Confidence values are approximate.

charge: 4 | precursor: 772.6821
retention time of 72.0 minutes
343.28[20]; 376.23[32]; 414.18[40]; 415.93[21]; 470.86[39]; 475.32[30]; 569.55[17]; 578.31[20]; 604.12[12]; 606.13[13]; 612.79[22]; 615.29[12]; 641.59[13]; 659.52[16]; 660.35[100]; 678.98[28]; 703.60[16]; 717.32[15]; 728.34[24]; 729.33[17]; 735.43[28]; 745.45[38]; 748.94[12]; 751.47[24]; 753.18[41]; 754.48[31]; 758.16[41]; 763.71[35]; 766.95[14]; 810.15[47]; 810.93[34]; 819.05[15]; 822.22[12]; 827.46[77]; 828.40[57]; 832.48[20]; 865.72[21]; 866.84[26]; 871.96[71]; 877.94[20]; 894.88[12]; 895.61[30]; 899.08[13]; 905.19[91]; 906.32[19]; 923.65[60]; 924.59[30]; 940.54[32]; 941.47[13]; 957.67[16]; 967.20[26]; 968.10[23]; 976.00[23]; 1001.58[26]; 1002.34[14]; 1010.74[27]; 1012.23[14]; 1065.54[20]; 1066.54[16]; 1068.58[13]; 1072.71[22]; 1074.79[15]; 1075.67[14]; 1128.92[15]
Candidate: (tmt)-EQQIVIQSSGGLSK(tmt)DDIE(-h2o)NMVK(tmt)
Confidence: 0.40
Lower-ranked matches: (tmt)-EQQIVIQSSGGLSK(tmt)D(-h2o)DIENMVK(tmt) (0.25); (tmt)-EQQIVIQSSGGLSK(tmt)DD(-h2o)IENMVK(tmt) (0.20)
Localization is not certain.
Measured neutral mass: 3086.699 Da
Interpreted peaks (best match):
343.28[20] "?"; 376.23[32] "y1+"; 414.18[40] "?"; 415.93[21] "?"; 470.86[39] "?"; 475.32[30] "y2+"; 569.55[17] "?"; 578.31[20] "y11+++ or b8++"; 604.12[12] "?"; 606.13[13] "?"; 612.79[22] "?"; 615.29[12] "b3+"; 641.59[13] "?"; 659.52[16] "?"; 660.35[100] "?"; 678.98[28] "b11++"; 703.60[16] "?"; 717.32[15] "?"; 728.34[24] "b4+"; 729.33[17] "?"; 735.43[28] "b12++"; 745.45[38] "?"; 748.94[12] "?"; 751.47[24] "?"; 753.18[41] "?"; 754.48[31] "y17+++"; 758.16[41] "?"; 763.71[35] "?"; 766.95[14] "?"; 810.15[47] "y10++"; 810.93[34] "?"; 819.05[15] "?"; 822.22[12] "?"; 827.46[77] "b5+"; 828.40[57] "?"; 832.48[20] "?"; 865.72[21] "?"; 866.84[26] "y11++"; 871.96[71] "?"; 877.94[20] "?"; 894.88[12] "y12++"; 895.61[30] "?"; 899.08[13] "?"; 905.19[91] "?"; 906.32[19] "?"; 923.65[60] "y13++"; 924.59[30] "?"; 940.54[32] "b6+"; 941.47[13] "b6+ 13C"; 957.67[16] "b14++"; 967.20[26] "y14++"; 968.10[23] "?"; 976.00[23] "?"; 1001.58[26] "?"; 1002.34[14] "?"; 1010.74[27] "y15++"; 1012.23[14] "?"; 1065.54[20] "?"; 1066.54[16] "?"; 1068.58[13] "b7+"; 1072.71[22] "b16++"; 1074.79[15] "y16++"; 1075.67[14] "?"; 1128.92[15] "?"

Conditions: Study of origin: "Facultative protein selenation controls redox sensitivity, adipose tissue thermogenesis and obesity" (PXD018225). The biological material was derived from Mus musculus. Protease: trypsin. Tandem mass spectra were obtained on LTQ Orbitrap Velos by means of CID fragmentation. Fragment m/z values are accurate only to about 0.5.